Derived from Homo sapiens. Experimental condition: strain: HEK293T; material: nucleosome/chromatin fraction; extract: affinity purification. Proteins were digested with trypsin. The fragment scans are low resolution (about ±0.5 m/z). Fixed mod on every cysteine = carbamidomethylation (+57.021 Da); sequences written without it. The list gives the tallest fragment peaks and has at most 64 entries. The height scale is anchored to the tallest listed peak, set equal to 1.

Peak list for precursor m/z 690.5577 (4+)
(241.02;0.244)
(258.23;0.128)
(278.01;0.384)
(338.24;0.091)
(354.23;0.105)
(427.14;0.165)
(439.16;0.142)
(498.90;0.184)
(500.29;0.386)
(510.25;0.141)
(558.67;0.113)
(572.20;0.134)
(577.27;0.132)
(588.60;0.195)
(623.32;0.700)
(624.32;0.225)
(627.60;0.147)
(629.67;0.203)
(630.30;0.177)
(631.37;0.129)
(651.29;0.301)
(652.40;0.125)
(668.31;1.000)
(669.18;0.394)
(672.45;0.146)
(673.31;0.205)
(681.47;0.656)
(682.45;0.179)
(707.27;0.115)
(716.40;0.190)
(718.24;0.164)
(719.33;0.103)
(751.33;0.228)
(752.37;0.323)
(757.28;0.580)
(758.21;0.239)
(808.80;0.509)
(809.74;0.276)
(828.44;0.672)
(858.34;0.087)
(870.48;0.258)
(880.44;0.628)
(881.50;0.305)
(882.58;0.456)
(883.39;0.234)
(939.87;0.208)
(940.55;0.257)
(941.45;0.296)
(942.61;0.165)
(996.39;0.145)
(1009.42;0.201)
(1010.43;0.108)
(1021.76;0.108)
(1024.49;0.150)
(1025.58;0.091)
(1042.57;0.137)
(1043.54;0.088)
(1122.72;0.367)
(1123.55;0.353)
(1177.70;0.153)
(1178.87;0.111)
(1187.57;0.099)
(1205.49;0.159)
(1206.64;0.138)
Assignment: LPKDTYYDFDAEAADHKQEEDMK (0.90)
Modifications: none
Formula: C120H175N29O44S
Monoisotopic mass: 2758.2068 Da
Error: -1.9 ppm
Bond coverage: 8 of 22
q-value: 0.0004
Protein's organism: Homo sapiens
Stretches of unproven order: L1-Y6, A11-D15, H16-Q18, E19-D21, M22-K23
Peak identities:
278.01: y2
651.29: y5
751.33: y13++
808.80: y14++
882.58: y15++
939.87: y16++
1021.76: y17++
681.47: y17+++
718.24: b6
996.39: b8
498.90: b8++
572.20: b9++
858.34: b15++
828.44: b21+++
652.40: y5 isotope